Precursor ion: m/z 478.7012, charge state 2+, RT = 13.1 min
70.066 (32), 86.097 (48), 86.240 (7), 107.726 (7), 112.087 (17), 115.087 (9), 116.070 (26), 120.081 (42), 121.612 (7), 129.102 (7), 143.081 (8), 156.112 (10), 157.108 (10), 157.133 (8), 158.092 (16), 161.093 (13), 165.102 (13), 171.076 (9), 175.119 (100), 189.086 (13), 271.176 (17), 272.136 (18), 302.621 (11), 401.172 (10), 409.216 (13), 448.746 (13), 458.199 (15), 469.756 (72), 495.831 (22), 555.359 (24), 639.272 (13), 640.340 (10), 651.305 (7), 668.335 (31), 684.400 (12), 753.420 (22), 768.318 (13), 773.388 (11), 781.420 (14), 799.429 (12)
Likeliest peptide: STEDDFSR - 95%
Modified residues: none | Error: -0.5 ppm | Cleavages seen: 4 of 7 | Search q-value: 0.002 | From protein: DUF676 domain-containing protein (ASPBRDRAFT_171236, A0A1L9URE2) | Position in protein: 130-137
Peak assignments: 175.119 is y1 | 409.216 is y3 | 639.272 is y5 | 768.318 is y6 | 189.086 is b2 | 157.108 is y1-H2O | 158.092 is y1-NH3 | 171.076 is b2-H2O | 161.093 is a2 | 112.087 is R-NH3 immonium | 120.081 is F immonium
Probable second peptide in the scan: RDEGPILR, charge 2, m/z 478.27; its peaks: 272.136 is b2 | 458.199 is b4 | 555.359 is y5 | 668.335 is b6 | 684.400 is y6 | 781.420 is b7 | 799.429 is y7

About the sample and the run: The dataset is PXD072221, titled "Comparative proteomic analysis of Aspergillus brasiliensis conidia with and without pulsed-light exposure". Origin (species): Aspergillus brasiliensis CBS 101740. Sample conditions: strain: CBS 101740; material: conidia; treatment: pulsed light; dose: 1.24 J/cm2. The enzyme used for digestion was trypsin. Mass spectrometer used: Q Exactive HF.